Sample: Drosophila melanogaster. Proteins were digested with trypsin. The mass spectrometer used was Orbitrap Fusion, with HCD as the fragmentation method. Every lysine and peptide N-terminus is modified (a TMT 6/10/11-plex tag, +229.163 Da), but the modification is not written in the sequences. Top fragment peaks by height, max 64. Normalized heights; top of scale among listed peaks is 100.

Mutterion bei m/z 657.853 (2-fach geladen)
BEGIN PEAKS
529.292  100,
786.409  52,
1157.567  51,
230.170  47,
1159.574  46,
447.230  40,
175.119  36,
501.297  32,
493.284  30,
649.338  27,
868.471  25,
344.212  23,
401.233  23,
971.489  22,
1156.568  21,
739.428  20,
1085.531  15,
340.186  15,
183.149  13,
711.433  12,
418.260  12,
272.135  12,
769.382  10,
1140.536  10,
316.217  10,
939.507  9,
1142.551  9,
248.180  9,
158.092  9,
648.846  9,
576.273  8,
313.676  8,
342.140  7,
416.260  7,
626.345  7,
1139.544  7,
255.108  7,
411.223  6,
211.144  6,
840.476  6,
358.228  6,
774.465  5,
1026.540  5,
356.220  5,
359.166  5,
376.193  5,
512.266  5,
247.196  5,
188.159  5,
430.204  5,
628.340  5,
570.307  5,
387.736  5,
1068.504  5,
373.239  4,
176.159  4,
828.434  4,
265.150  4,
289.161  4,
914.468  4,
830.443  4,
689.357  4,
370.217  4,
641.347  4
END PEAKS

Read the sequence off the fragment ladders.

The precursor, m/z 657.853 with charge state 2+, has neutral mass 1313.691 Da.

y ladder (C-terminus first), start = water + proton (19.018):
y1 175.119: +156.101 = R
y2 289.161: +114.042 = N
y3 376.193: +87.032 = S
y4 447.230: +71.037 = A
y5 576.273: +129.043 = E
y6 689.357: +113.084 = L/I
y7 786.409: +97.052 = P
y8 914.468: +128.059 = Q
y9 971.489: +57.021 = G
Last y ion to MH+: 343.21 = N with the terminal +229.16

Starting from a proton (1.007), the b series reads from the N-terminus:
b1 344.212: +343.205 = N with the terminal +229.16
b2 401.233: +57.021 = G
b3 529.292: +128.059 = Q
b4 626.345: +97.053 = P
b5 739.428: +113.083 = L/I
b6 868.471: +129.043 = E
b7 939.507: +71.036 = A
b8 1026.540: +87.033 = S
From the last b ion to the whole peptide (MH+ - H2O): 270.15 = maybe N + R; order not shown

NGQPIEASNR matches; calculated mass 1313.689 Da. Telling L from I takes more than these masses.

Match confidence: 99%
Assignments: [(175.12, "y_1"), (289.16, "y_2"), (376.19, "y_3"), (447.23, "y_4"), (576.27, "y_5"), (689.36, "y_6"), (786.41, "y_7"), (914.47, "y_8"), (971.49, "y_9"), (344.21, "b_1"), (401.23, "b_2"), (529.29, "b_3"), (626.35, "b_4"), (739.43, "b_5"), (868.47, "b_6"), (939.51, "b_7"), (1026.54, "b_8"), (158.09, "y_1-NH3"), (272.14, "y_2-NH3"), (359.17, "y_3-NH3"), (430.20, "y_4-NH3"), (769.38, "y_7-NH3"), (512.27, "b_3-NH3"), (316.22, "a_1"), (373.24, "a_2"), (501.30, "a_3"), (711.43, "a_5"), (840.48, "a_6"), (648.85, "p-H2O^2+"), (649.34, "p-NH3^2+"), (183.15, "internal PI-CO"), (211.14, "internal PI"), (340.19, "internal PIE"), (411.22, "internal PIEA"), (230.17, "whole tag")]